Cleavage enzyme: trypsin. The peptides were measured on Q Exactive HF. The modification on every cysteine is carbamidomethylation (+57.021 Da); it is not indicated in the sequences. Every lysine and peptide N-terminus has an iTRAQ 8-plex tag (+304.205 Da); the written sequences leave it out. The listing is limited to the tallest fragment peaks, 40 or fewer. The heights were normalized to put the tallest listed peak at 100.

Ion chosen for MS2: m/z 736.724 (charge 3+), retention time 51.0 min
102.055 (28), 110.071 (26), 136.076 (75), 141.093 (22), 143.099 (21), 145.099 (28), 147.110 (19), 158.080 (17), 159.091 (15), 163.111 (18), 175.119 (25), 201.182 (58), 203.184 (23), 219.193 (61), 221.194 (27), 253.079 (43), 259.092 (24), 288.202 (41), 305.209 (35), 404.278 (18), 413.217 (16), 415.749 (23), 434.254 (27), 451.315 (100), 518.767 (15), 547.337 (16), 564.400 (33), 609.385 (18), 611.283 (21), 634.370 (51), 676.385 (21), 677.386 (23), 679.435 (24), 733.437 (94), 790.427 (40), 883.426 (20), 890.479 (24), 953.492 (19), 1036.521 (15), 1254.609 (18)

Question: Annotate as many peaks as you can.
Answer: imm E 102.055; imm Y 136.076; b1 434.254; y1 451.315; b2 547.337; y2 564.400; b3 676.385; y3 679.435; b4 790.427; b5 953.492; b6-18 1036.521; b8 1254.609

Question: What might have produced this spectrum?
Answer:
* ELENYTEAFQDLK, confident, 99%

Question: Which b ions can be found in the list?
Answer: b1, b2, b3, b4, b5 and b8.

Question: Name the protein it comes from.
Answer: Anaphase-promoting complex subunit 2 (C7M84_022172, A0A3R7MSA7), residues 595 to 607.

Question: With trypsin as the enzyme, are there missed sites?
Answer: None present.

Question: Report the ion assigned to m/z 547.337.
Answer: At m/z 547.337: b2, corresponding to the first 2 residues (EL), charge 1+.